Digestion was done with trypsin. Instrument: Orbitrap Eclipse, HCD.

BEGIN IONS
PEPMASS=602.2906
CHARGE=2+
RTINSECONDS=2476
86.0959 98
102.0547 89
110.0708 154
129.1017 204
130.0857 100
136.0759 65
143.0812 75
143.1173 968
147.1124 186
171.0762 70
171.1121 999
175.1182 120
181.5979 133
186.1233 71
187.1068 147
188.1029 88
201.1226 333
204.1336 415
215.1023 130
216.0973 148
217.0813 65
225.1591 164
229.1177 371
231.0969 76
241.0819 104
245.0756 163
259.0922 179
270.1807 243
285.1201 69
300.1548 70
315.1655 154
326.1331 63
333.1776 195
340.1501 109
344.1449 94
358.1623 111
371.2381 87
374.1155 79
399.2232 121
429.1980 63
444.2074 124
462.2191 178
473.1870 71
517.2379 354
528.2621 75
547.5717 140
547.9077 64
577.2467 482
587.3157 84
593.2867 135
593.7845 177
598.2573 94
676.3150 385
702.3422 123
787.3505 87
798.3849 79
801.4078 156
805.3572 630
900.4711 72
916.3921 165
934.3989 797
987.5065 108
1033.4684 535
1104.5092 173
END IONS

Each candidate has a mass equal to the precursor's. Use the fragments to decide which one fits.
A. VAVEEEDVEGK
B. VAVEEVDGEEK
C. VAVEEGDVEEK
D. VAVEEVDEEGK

Answer: D
In terms of matched b and y ions, the counts are 13 for A, 13 for B, 11 for C and 15 for D.

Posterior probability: 0.99
Fragment assignments: 147.1124 [y1] | 204.1336 [y2] | 333.1776 [y3] | 462.2191 [y4] | 577.2467 [y5] | 676.3150 [y6] | 805.3572 [y7] | 934.3989 [y8] | 1033.4684 [y9] | 517.2379 [y9++] | 1104.5092 [y10] | 171.1121 [b2] | 270.1807 [b3] | 399.2232 [b4] | 528.2621 [b5] | 129.1017 [y1-H2O] | 130.0857 [y1-NH3] | 186.1233 [y2-H2O] | 187.1068 [y2-NH3] | 315.1655 [y3-H2O] | 444.2074 [y4-H2O] | 787.3505 [y7-H2O] | 916.3921 [y8-H2O] | 143.1173 [a2] | 593.2867 [p-H2O++] | 201.1226 [int. VE-CO] | 215.1023 [int. VD] | 217.0813 [int. DE-CO] | 229.1177 [int. VE] | 231.0969 [int. EE-CO] | 241.0819 [int. EE-H2O] | 245.0756 [int. DE] | 259.0922 [int. EE] | 300.1548 [int. AVE] | 326.1331 [int. EVD-H2O] | 340.1501 [int. VEE-H2O] | 344.1449 [int. EVD] | 358.1623 [int. VEE] | 429.1980 [int. AVEE] | 473.1870 [int. EEVD] | 102.0547 [Imm-E] | 593.7845 [p-H2O++ isotope]